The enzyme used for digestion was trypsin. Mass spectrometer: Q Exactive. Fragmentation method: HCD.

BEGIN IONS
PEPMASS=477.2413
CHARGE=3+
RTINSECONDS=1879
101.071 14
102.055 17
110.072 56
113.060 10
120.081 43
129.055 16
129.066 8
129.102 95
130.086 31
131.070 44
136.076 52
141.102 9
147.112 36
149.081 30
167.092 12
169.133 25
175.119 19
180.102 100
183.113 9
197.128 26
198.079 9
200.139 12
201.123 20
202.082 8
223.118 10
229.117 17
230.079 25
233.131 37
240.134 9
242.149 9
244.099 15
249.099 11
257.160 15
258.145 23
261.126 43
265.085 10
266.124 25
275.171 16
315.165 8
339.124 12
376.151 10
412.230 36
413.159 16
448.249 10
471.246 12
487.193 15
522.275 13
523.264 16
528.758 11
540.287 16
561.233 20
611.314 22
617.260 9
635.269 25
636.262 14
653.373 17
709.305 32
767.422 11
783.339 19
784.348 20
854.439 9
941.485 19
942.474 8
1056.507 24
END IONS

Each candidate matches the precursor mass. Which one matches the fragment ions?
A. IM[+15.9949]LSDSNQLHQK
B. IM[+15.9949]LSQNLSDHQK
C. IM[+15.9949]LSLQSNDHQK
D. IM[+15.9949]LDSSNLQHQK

The answer is D, IM[+15.9949]LDSSNLQHQK.

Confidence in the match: 0.99
Ions assigned: 147.112 [y1+] | 275.171 [y2+] | 412.230 [y3+] | 540.287 [y4+] | 653.373 [y5+] | 767.422 [y6+] | 854.439 [y7+] | 941.485 [y8+] | 471.246 [y8++] | 1056.507 [y9+] | 528.758 [y9++] | 261.126 [b2+] | 129.102 [y1-H2O+] | 130.086 [y1-NH3+] | 257.160 [y2-H2O+] | 258.145 [y2-NH3+] | 522.275 [y4-H2O+] | 523.264 [y4-NH3+] | 197.128 [b2-CH4SO+] | 233.131 [a2+] | 315.165 [int SNL] | 376.151 [int M[+15.9949]LD] | 101.071 [immonium Q] | 110.072 [immonium H]